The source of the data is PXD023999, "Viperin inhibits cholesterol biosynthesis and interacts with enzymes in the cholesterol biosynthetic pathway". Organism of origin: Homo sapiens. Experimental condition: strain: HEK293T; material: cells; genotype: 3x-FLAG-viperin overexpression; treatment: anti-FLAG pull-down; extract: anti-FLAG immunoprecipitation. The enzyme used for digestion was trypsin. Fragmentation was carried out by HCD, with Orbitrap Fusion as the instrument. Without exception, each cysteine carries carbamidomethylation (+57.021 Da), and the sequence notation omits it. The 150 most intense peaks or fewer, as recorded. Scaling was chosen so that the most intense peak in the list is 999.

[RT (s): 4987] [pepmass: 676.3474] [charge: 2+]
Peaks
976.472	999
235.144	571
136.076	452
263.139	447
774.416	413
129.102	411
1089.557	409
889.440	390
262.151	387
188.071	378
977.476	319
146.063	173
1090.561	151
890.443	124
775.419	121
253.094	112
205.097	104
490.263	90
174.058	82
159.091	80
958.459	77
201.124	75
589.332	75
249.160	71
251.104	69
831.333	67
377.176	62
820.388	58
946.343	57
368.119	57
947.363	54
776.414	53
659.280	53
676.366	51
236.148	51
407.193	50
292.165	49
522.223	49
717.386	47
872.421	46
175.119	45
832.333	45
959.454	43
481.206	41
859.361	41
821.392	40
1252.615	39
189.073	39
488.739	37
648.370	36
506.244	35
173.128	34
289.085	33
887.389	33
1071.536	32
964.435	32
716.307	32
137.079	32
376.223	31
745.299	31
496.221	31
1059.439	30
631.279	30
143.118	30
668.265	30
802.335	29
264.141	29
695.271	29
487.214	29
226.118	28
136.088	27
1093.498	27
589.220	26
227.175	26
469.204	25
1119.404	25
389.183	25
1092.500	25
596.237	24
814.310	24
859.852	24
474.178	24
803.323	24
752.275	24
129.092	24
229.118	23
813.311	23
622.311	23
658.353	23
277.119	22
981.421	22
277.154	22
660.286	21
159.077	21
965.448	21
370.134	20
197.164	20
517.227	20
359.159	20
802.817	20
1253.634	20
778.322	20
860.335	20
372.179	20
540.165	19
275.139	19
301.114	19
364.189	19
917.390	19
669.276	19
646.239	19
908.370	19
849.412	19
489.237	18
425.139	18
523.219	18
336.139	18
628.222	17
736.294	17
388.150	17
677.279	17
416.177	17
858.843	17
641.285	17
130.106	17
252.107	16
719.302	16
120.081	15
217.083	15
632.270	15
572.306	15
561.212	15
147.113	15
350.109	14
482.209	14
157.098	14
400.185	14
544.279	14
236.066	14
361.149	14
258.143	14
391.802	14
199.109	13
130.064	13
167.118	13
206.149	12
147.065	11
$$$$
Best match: VYISN[Deamidated]GQVLDSR
Assignment confidence: 99%
Next best: none found
Mods: deamidation on N5; Calculated mass: 1350.6779 Da; Cleavages seen: 11 of 11; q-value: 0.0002; From protein: Selenoprotein K (SELENOK, Q9Y6D0); Residues: 2-13
Matched peaks: y1 = 175.12, y2 = 262.15, y3 = 377.18, y4 = 490.26, y5 = 589.33, y6 = 717.39, y7 = 774.42, y8 = 889.44, y9 = 976.47, y9^2 = 488.74, y10 = 1089.56, y11 = 1252.62, b2 = 263.14, b3 = 376.22, y5-NH3 = 572.31, y8-NH3 = 872.42, y9-H2O = 958.46, y10-H2O = 1071.54, a2 = 235.14, int. IS-CO = 173.13, int. IS = 201.12, int. LD = 229.12, int. YI-CO = 249.16, int. YI = 277.15, int. N[Deamidated]GQ = 301.11, int. YIS = 364.19, int. N[Deamidated]GQV = 400.19, Imm-Y = 136.08, Imm-Y+i = 137.08, a2+i = 236.15, b2+i = 264.14, y9^2+i = 489.24, y7+i = 775.42, y8+i = 890.44, y9-H2O+i = 959.45, y9+i = 977.48, y10+i = 1090.56